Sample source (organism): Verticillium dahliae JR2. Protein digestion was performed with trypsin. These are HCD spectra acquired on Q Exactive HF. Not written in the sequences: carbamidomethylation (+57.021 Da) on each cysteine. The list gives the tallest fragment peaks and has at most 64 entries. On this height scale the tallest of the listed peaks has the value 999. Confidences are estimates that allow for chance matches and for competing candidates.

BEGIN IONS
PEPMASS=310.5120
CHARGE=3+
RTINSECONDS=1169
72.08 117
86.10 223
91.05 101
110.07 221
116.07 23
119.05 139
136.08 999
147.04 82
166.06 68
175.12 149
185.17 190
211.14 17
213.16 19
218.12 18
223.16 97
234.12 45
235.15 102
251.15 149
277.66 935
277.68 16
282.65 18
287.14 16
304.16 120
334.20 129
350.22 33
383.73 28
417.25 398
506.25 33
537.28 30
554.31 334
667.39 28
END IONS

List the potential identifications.
YVIHIER (prob. 99%)

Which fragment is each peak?
72.08: imm(V)
86.10: imm(L/I)
110.07: imm(H)
136.08: imm(Y)
175.12: y1
185.17: internal-VI-CO
213.16: internal-VI
223.16: internal-IH-CO
235.15: a2
251.15: internal-IH
277.66: y4^2+
287.14: y2-NH3
304.16: y2
334.20: y5^2+
350.22: internal-VIH
383.73: y6^2+
417.25: y3
537.28: y4-NH3
554.31: y4
667.39: y5

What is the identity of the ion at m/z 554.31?
The peak at m/z 554.31 belongs to y4, i.e. the last 4 residues (HIER), charge 1+.